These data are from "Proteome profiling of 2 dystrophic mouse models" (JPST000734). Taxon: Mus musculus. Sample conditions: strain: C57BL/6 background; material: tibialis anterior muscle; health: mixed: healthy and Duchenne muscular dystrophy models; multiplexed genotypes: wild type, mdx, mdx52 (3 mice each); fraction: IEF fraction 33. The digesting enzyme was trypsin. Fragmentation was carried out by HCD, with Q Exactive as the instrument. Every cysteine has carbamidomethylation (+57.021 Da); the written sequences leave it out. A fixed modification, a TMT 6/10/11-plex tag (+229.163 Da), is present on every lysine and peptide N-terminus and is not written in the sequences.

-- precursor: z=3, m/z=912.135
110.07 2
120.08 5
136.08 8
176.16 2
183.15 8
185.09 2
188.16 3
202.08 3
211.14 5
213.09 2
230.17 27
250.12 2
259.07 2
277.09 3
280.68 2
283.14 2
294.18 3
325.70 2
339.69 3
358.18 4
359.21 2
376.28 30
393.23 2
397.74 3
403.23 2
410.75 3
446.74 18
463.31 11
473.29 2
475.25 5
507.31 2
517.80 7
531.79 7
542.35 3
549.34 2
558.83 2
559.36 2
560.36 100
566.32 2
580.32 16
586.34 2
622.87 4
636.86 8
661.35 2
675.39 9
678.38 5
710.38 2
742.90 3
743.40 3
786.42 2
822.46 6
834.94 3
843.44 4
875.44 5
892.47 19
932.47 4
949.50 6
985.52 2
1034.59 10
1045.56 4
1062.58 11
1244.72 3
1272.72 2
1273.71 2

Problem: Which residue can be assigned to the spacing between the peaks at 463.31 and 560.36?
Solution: They sit 97.05 apart, and that matches proline (P) (residue mass 97.05).

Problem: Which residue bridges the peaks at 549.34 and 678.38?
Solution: gap=129.04; residue=glutamate (E); residue mass=129.04

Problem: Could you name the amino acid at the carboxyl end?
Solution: Lysine (K).

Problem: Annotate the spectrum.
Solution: [(376.28, "y1 +K"), (463.31, "y2 +S"), (560.36, "y3 +P"), (280.68, "y3²⁺"), (675.39, "y4 +D"), (822.46, "y5 +F"), (985.52, "y6 +Y"), (393.23, "b1 +Y"), (549.34, "b2 +R"), (678.38, "b3 +E"), (339.69, "b3²⁺"), (892.47, "b5 +VN[Deamidated]"), (446.74, "b5²⁺"), (949.50, "b6 +G"), (475.25, "b6²⁺"), (1062.58, "b7 +L"), (531.79, "b7²⁺"), (580.32, "b8²⁺ +P"), (1272.72, "b9 +I"), (636.86, "b9²⁺"), (710.38, "b10²⁺ +M[Oxidation]"), (875.44, "b13²⁺ +ESN"), (542.35, "y3-H2O"), (661.35, "b3-NH3"), (932.47, "b6-NH3"), (1045.56, "b7-NH3"), (1034.59, "a7"), (1244.72, "a9"), (183.15, "internal LP-CO"), (185.09, "internal PS"), (202.08, "internal SN"), (211.14, "internal LP"), (213.09, "internal DP"), (259.07, "internal M[Oxidation]E-H2O"), (277.09, "internal M[Oxidation]E"), (358.18, "internal PIM[Oxidation]"), (120.08, "F immonium"), (136.08, "Y immonium"), (230.17, "whole tag"), (1273.71, "b9+i")]

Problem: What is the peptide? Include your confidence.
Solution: YREVN[Deamidated]GLPIM[Oxidation]ESNYFDPSK
P(correct): 98%

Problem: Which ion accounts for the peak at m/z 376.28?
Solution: The signal at m/z 376.28 is annotated y1: the last residue (K), charge 1+.

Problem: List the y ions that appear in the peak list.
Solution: y1, y2, y3, y4, y5 and y6.

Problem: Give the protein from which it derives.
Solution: NADH dehydrogenase [ubiquinone] 1 beta subcomplex subunit 11, mitochondrial (Ndufb11, O09111), residues 126 to 144.

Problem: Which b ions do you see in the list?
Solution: b1, b2, b3, b5, b6, b7, b8, b9, b10 and b13.